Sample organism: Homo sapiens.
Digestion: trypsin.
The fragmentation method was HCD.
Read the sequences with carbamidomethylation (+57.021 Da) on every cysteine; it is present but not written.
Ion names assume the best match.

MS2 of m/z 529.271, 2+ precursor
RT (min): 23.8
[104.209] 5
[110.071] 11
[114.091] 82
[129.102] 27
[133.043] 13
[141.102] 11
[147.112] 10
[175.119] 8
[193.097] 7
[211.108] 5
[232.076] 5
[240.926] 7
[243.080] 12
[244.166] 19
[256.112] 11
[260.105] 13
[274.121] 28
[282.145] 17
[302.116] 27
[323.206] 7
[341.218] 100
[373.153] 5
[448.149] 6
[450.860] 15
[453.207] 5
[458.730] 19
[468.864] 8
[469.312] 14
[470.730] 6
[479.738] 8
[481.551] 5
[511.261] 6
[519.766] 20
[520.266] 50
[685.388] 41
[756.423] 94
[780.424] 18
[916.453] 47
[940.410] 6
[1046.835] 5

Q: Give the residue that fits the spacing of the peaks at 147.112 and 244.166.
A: The match is proline (P): gap 97.054, residue mass 97.053.

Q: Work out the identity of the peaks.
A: y1 +K (147.112); y2 +P (244.166); y3 +P (341.218); y4 +K (469.312); y6 +SE (685.388); y7 +A (756.423); y8 +C (916.453); y8²⁺ (458.730); b2 +[+42.0106]-VC (302.116); b3 +A (373.153); y1-H2O (129.102); y3-H2O (323.206); a1 (114.091); a2 (274.121); precursor-H2O²⁺ (520.266); internal CA (232.076); internal CASE (448.149); immonium C(cam) (133.043)

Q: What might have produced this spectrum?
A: [+42.0106]-VCASEKPPK
Posterior probability: 99%

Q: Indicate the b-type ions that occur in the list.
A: b2 and b3.

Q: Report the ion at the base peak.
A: At m/z 341.218: y3, corresponding to the last 3 residues (PPK), charge 1+.